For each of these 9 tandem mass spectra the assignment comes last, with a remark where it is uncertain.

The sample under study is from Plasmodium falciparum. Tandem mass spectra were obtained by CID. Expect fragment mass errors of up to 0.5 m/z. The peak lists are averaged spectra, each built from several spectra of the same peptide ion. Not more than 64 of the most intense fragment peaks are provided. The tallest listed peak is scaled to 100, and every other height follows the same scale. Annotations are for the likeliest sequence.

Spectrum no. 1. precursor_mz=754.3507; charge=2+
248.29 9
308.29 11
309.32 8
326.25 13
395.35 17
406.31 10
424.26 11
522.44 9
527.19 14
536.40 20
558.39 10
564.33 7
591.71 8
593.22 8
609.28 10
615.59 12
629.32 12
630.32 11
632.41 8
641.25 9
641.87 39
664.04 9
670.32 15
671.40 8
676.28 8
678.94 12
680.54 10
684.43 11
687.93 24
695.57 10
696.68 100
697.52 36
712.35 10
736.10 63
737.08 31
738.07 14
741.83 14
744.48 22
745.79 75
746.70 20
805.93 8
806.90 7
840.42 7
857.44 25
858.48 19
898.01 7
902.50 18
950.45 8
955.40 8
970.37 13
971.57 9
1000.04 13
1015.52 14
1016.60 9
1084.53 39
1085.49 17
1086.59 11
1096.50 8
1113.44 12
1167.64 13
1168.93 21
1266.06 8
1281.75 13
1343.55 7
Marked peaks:
| m/z | ion |
|---|---|
| 248.29 | y2+ +TK |
| 395.35 | y3+ +F |
| 558.39 | y4+ +Y |
| 629.32 | y5+ +A |
| 857.44 | y7+ +NN |
| 970.37 | y8+ +I |
| 1084.53 | y9+ +N |
| 424.26 | b3+ +KNT[Phospho] |
| 950.45 | b8+ |
| 1113.44 | b9+ +Y |
| 840.42 | y7-NH3+ |
| 1167.64 | y10-H3PO4+ |
| 1281.75 | y11-H3PO4+ |
| 326.25 | b3-H3PO4+ |
| 406.31 | b3-H2O+ |
| 1015.52 | b9-H3PO4+ |
| 1096.50 | b9-NH3+ |
| 1343.55 | b11-H2O+ |
| 632.41 | b11-H3PO4++ |
| 745.79 | prec-H2O++ |
| 1016.60 | b9-H3PO4+ M+1 |
| 1085.49 | y9+ M+1 |
Suggested sequence: KNT[Phospho]NINNAYFTK (99%)
Chemical formula: C63H99N18O23P; Calculated mass: 1506.6868 Da; Protein: cGMP-specific 3',5'-cyclic phosphodiesterase alpha (PDEalpha, Q8I5V4); Species: Plasmodium falciparum

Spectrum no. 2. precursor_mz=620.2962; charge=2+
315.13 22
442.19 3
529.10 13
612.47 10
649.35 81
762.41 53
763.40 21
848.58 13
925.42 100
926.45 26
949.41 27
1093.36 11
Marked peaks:
| m/z | ion |
|---|---|
| 649.35 | y6+ |
| 762.41 | y7+ +I |
| 925.42 | y8+ +Y |
| 315.13 | b3+ +DAQ |
| 848.58 | b7+ |
| 949.41 | b8+ +T |
| 1093.36 | b10+ +GS |
| 763.40 | y7+ M+1 |
| 926.45 | y8+ M+1 |
Suggested sequence: DAQYIQETGSK (99%)
Chemical formula: C52H82N14O21; Calculated mass: 1238.5779 Da; Protein: Protein SEY1 homolog (SEY1, Q8ILT5); Species: Plasmodium falciparum

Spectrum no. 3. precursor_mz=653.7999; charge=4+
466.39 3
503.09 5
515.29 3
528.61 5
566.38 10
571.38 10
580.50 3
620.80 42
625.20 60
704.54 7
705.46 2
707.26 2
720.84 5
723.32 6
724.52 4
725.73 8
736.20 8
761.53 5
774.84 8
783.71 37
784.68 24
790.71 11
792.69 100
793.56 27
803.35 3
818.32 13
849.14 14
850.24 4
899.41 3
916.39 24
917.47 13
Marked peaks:
| m/z | ion |
|---|---|
| 761.53 | y6+ |
| 571.38 | y9++ +HKD |
| 620.80 | y10++ +V |
| 792.69 | y13++ +DNN |
| 849.14 | y14++ +I |
| 566.38 | y14+++ |
| 916.39 | b7+ |
| 515.29 | b8++ +I |
| 736.20 | b12++ |
| 818.32 | b7-H3PO4+ |
| 899.41 | b7-NH3+ |
| 466.39 | b8-H3PO4++ |
| 917.47 | b7+ M+1 |
Suggested sequence: KIDS[Phospho]YDNIDNNVHKDYSNIHK (70%) / KIDSY[Phospho]DNIDNNVHKDYSNIHK (20%)
Positional isomers that this scan does not fully resolve.

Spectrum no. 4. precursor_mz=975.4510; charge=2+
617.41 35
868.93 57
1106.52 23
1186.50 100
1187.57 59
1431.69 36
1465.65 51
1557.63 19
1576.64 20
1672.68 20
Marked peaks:
| m/z | ion |
|---|---|
| 1186.50 | y10+ |
| 868.93 | y15++ |
| 1557.63 | b14-H2O+ |
| 1672.68 | b15-NH3+ |
| 1187.57 | y10+ M+1 |
Suggested sequence: NVGNTYDNNINDIQNNK (60%)

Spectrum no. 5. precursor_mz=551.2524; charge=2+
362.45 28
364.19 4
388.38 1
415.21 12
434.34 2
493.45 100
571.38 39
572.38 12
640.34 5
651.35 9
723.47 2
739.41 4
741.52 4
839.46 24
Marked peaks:
| m/z | ion |
|---|---|
| 571.38 | y5+ |
| 839.46 | y7+ +TS[Phospho] |
| 364.19 | b3+ +FDT |
| 640.34 | y6-H3PO4+ |
| 741.52 | y7-H3PO4+ |
| 572.38 | y5+ M+1 |
Suggested sequence: FDTS[Phospho]PSIVR (80%)

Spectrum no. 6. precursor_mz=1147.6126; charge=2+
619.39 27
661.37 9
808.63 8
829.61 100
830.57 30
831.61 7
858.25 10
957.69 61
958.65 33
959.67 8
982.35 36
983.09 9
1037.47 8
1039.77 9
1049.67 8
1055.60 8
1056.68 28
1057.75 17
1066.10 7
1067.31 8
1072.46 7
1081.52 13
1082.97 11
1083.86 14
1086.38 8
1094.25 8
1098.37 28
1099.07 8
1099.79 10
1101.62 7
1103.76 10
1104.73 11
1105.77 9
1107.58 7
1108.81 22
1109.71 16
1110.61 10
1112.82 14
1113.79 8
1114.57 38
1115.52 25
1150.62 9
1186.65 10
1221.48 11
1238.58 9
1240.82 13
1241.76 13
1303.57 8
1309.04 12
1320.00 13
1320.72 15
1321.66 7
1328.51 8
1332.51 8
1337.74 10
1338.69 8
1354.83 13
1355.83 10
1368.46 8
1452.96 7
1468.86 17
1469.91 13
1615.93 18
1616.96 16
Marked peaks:
| m/z | ion |
|---|---|
| 619.39 | y5+ |
| 829.61 | y7+ +PI |
| 957.69 | y8+ +K |
| 1056.68 | y9+ +V |
| 1240.82 | y11+ +IA |
| 1354.83 | y12+ +N |
| 1468.86 | y13+ +N |
| 1615.93 | y14+ +F |
| 808.63 | y14++ |
| 858.25 | y15++ +V |
| 982.35 | y17++ +TF |
| 1039.77 | y18++ +D |
| 1238.58 | b11+ |
| 1337.74 | b12+ +V |
| 661.37 | b6-H2O+ |
| 1037.47 | b9-NH3+ |
| 1150.62 | b10-NH3+ |
| 1221.48 | b11-NH3+ |
| 1320.72 | b12-NH3+ |
| 830.57 | y7+ M+1 |
| 958.65 | y8+ M+1 |
| 1057.75 | y9+ M+1 |
| 1241.76 | y11+ M+1 |
| 1321.66 | b12-NH3+ M+1 |
| 1338.69 | b12+ M+1 |
| 1355.83 | y12+ M+1 |
| 1469.91 | y13+ M+1 |
| 1616.96 | y14+ M+1 |
Suggested sequence: ESDTFVFNNIAVKPIPSLFR (99%)
Chemical formula: C107H164N26O30; Calculated mass: 2293.2107 Da; Protein: Aminopeptidase N (M1AAP, O96935); Species: Plasmodium falciparum

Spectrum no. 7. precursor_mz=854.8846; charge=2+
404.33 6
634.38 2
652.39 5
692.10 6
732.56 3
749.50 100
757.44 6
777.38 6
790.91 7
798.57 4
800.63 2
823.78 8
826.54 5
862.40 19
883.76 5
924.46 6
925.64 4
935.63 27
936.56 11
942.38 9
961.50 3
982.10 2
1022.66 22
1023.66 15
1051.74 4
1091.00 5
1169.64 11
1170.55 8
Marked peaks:
| m/z | ion |
|---|---|
| 404.33 | y4+ |
| 652.39 | y6+ +TF |
| 749.50 | y7+ +P |
| 935.63 | y8+ +W |
| 1022.66 | y9+ +S |
| 1169.64 | y10+ +F |
| 798.57 | y14++ |
| 634.38 | y6-H2O+ |
| 732.56 | y7-NH3+ |
| 692.10 | y13-H3PO4++ |
| 862.40 | b8-H3PO4+ |
| 942.38 | b8-H2O+ |
| 936.56 | y8+ M+1 |
| 1023.66 | y9+ M+1 |
| 1170.55 | y10+ M+1 |
Suggested sequence: LDS[Phospho]GSFSWPTFGISK (75%) / LDSGS[Phospho]FSWPTFGISK (25%)
Positional isomers that this scan does not fully resolve.

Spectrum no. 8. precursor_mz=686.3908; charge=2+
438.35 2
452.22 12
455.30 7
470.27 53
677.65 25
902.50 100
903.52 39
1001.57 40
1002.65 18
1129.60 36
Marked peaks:
| m/z | ion |
|---|---|
| 902.50 | y7+ |
| 1001.57 | y8+ +V |
| 1129.60 | y9+ +Q |
| 470.27 | b4+ |
| 452.22 | b4-H2O+ |
| 677.65 | prec-H2O++ |
| 903.52 | y7+ M+1 |
| 1002.65 | y8+ M+1 |
Suggested sequence: NQQVLPQLYIR (90%)
Chemical formula: C62H102N18O17; Calculated mass: 1370.7670 Da

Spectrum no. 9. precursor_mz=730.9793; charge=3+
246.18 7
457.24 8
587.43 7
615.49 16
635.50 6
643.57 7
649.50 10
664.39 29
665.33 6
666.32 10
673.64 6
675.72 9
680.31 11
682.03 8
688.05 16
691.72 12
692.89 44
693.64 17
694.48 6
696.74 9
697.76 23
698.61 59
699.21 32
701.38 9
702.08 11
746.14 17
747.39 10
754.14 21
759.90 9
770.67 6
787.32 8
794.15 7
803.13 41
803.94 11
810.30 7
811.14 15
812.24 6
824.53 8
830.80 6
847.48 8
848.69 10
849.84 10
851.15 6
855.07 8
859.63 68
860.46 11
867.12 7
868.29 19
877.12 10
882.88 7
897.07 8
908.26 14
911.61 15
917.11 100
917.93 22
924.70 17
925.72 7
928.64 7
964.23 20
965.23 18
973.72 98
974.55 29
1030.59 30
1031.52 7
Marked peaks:
| m/z | ion |
|---|---|
| 664.39 | y11++ |
| 746.14 | y12++ +Y |
| 803.13 | y13++ +N |
| 859.63 | y14++ +L |
| 917.11 | y15++ +D |
| 973.72 | y16++ +L |
| 649.50 | y16+++ |
| 1030.59 | y17++ +N |
| 246.18 | b2+ +MN |
| 587.43 | b5+ +LDL |
| 701.38 | b6+ +N |
| 615.49 | y11-H3PO4++ |
| 810.30 | y14-H3PO4++ |
| 924.70 | y16-H3PO4++ |
| 457.24 | b4-NH3+ |
| 698.61 | prec-H3PO4+++ |
Suggested sequence: MNLDLNYGNDDS[Phospho]LNNSRR (55%) / MNLDLNYGNDDSLNNS[Phospho]RR (45%)
Positional isomers that this scan does not fully resolve.